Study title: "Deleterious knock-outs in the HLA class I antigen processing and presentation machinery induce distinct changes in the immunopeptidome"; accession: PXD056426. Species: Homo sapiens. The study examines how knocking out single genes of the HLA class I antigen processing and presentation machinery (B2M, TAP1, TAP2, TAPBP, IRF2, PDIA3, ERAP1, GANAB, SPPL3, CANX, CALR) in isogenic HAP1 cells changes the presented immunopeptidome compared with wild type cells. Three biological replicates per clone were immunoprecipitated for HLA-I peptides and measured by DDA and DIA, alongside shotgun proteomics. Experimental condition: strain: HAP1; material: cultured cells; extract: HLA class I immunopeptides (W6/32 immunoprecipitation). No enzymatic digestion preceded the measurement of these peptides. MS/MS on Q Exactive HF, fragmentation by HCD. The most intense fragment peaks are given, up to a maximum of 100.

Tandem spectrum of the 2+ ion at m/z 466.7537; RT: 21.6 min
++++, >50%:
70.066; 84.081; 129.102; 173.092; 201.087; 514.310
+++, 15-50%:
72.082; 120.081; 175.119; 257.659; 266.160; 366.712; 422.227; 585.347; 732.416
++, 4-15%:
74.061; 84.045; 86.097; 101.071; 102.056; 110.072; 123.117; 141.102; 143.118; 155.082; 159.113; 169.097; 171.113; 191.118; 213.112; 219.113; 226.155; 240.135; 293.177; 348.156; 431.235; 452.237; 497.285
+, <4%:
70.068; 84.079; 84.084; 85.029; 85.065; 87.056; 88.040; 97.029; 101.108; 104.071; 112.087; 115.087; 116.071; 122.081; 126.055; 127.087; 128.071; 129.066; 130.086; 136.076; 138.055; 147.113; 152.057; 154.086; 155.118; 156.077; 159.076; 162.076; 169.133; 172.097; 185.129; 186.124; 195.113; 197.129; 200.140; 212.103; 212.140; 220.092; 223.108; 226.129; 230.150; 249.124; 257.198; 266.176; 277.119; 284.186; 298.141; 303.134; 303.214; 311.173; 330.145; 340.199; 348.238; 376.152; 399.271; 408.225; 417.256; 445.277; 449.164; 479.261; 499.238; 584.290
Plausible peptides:
1) AEFAPNKR (confident)
Modified residues: none
Molecular formula: C41H65N13O12
Calculated mass: 931.4876 Da
Precursor error: +5.7 ppm
Explained intensity: 61%
Cleavages seen: 7 of 7
Order taken from the database: none
Labelled peaks: 70.066 -> P immonium, 84.045 -> E-H2O immonium, 84.081 -> K-NH3 immonium, 87.056 -> N immonium, 101.108 -> K immonium, 102.056 -> E immonium, 112.087 -> R-NH3 immonium, 120.081 -> F immonium, 141.102 -> int(AP-CO), 169.097 -> int(AP), 173.092 -> a2+, 175.119 -> y1+, 191.118 -> int(FA-CO), 201.087 -> b2+, 212.103 -> int(PN), 219.113 -> int(FA), 249.124 -> int(EF-CO), 257.659 -> y4++, 277.119 -> int(EF), 293.177 -> y5++, 303.214 -> y2+, 330.145 -> b3-H2O+, 340.199 -> int(PNK), 348.156 -> b3+, 366.712 -> y6++, 417.256 -> y3+, 422.227 -> y7-H2O++, 431.235 -> y7++, 497.285 -> y4-NH3+, 514.310 -> y4+, 585.347 -> y5+, 732.416 -> y6+